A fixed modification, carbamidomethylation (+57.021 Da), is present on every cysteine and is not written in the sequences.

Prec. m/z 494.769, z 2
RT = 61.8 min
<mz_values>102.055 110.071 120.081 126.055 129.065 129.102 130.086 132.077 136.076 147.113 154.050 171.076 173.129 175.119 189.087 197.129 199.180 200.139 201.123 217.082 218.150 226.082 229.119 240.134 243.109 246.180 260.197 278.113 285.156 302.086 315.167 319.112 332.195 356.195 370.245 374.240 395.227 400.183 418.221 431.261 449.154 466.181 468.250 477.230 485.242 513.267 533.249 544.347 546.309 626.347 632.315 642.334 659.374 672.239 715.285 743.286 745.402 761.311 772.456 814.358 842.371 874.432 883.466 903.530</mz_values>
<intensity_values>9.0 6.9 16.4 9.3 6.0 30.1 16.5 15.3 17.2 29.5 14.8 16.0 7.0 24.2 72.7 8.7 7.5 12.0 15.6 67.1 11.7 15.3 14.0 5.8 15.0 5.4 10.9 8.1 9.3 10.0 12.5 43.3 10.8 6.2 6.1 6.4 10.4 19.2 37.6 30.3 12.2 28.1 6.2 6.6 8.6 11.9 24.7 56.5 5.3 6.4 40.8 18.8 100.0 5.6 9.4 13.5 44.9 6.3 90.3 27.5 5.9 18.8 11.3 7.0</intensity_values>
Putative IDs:
1. SEIDLGNIK 0.99
Mods: none
Chemical formula: C42H73N11O16
Calculated mass: 987.5237 Da
Share of listed intensity explained: 44%
Bonds covered: 7 of 8
Annotation: Imm-E 102.06 | y1-H2O 129.10 | y1-NH3 130.09 | y1 147.11 | a2 189.09 | b2 217.08 | y2 260.20 | internal-LGN 285.16 | y3 374.24 | internal-DLGN 400.18 | y4 431.26 | y5 544.35 | y6 659.37 | y7 772.46

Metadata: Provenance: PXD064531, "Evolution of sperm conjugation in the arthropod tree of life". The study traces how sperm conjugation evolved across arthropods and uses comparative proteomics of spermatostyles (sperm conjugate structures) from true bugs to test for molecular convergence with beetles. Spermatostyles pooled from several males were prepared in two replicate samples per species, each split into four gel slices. Experimental condition: organism: Cuerna striata; material: spermatostyles (pooled from several males); extract: SDS-PAGE gel slice, in-gel tryptic digest; fraction: gel slice 3. Peptides were produced with trypsin as the protease. Measurements were performed with Orbitrap Fusion Lumos as the instrument.